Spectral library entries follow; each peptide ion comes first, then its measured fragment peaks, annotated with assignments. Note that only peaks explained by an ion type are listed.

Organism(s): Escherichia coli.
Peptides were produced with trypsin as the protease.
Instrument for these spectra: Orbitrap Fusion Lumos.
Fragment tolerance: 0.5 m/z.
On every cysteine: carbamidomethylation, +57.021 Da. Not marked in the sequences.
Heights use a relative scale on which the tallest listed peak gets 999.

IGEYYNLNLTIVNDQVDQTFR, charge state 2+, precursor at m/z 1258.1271
171.13  214 b2; 175.12  355 y1; 272.15  117 a3; 300.15  363 b3
305.20  177 y2-NH3; 322.20  139 y2; 423.19  152 y3; 463.21  157 b4
533.25  140 y4-H2O; 534.23  175 y4-NH3; 551.27  999 y4; 552.24  288 y4 iso1
666.24  312 y5; 723.30  192 b6-NH3; 876.38  138 y7-NH3; 893.43  588 y7
894.36  413 y7 iso1; 1008.50  133 y8; 1122.51  281 y9; 1123.47  128 y9 iso1
1221.55  444 y10; 1222.50  320 y10 iso1; 1334.65  473 y11; 1435.65  426 y12
1436.58  354 y12 iso1; 1548.72  429 y13; 1662.73  232 y14; 1663.73  198 y14 iso1
How sure: almost certain